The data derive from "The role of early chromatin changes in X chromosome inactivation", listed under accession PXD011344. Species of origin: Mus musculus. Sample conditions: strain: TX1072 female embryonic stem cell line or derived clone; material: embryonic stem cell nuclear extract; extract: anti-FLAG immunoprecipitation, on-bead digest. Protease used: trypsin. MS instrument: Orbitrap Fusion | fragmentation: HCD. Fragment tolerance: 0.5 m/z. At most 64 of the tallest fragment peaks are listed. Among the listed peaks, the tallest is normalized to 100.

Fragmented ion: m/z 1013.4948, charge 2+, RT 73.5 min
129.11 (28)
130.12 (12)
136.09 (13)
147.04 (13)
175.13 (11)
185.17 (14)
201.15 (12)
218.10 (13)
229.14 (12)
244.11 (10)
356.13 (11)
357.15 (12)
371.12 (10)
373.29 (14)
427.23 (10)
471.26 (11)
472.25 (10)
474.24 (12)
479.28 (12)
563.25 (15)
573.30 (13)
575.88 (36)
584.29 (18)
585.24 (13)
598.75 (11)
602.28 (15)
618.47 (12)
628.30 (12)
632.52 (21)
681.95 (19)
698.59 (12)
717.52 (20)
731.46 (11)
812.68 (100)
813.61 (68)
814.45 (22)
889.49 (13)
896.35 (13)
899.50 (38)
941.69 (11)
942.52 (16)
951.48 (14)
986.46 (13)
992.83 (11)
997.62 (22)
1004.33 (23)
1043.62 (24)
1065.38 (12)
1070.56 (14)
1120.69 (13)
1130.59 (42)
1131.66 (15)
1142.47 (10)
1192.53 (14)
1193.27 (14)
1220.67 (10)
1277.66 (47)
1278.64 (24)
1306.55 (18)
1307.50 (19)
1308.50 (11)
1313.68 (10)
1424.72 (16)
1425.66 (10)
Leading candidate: ENMNLFFSGSPAGTVTPTR (confidence 90%)
Modifications: none; Monoisotopic mass: 2024.9626 Da; Mass error: +6.2 ppm; Intensity explained: 32%; Bonds covered: 12 of 18; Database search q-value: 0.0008; Source protein: Rho GTPase-activating protein 19 (Arhgap19, Q8BRH3); Protein positions: 461-479; Taxon: Mus musculus; Neutral mass: 2024.975 Da; Order not shown by the fragments: E1-N2, M3-L5, P11-A12, G13-T14, P17-T18
Fragment annotation: y1 (175.13), y3 (373.29), y4 (474.24), y5 (573.30), y7 (731.46), y9 (899.50), y10 (986.46), y11 (1043.62), y12 (1130.59), y13 (1277.66), y14 (1424.72), b2 (244.11), b5 (602.28), b7 (896.35), b3-18 (357.15), b4-18 (471.26), b5-18 (584.29), y12 13C (1131.66), y13 13C (1278.64), y14 13C (1425.66)